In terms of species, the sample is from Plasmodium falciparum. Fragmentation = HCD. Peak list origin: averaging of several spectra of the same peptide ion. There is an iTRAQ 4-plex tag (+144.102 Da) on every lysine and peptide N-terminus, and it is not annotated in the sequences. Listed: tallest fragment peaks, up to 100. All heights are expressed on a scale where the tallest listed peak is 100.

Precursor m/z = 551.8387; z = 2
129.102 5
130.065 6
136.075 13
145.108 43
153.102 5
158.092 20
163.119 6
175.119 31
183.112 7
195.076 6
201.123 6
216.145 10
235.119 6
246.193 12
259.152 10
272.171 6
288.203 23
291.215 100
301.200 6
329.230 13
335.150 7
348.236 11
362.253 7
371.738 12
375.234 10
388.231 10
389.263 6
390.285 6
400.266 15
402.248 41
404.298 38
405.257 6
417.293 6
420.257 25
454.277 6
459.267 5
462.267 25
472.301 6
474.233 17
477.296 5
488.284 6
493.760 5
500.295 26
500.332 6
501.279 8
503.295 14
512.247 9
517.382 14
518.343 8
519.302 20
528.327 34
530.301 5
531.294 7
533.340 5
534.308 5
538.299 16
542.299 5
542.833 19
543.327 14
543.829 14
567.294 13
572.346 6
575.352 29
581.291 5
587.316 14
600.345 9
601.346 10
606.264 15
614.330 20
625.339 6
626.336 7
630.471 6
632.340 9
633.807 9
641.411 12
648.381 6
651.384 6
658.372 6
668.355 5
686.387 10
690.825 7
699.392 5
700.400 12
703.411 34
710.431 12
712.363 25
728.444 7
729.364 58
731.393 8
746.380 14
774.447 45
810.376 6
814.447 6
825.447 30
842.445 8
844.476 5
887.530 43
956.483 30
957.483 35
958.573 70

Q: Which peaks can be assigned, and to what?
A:
- y1, 175.119
- y3, 375.234
- y4, 462.267
- y5, 575.352
- y6, 703.411
- y7, 774.447
- y8, 887.530
- b1, 216.145
- b2, 329.230
- b3, 400.266
- b4, 528.327
- b5, 641.411
- b6, 728.444
- y1-17, 158.092
- y6-17, 686.387
- b6-18, 710.431
- a4, 500.332
- prec-18^2, 542.833
- prec-17^2, 543.327
- intact tag, 145.108
- prec-17^2 isotope, 543.829

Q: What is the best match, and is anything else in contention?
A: ALAQLSLSR (confidence 99%)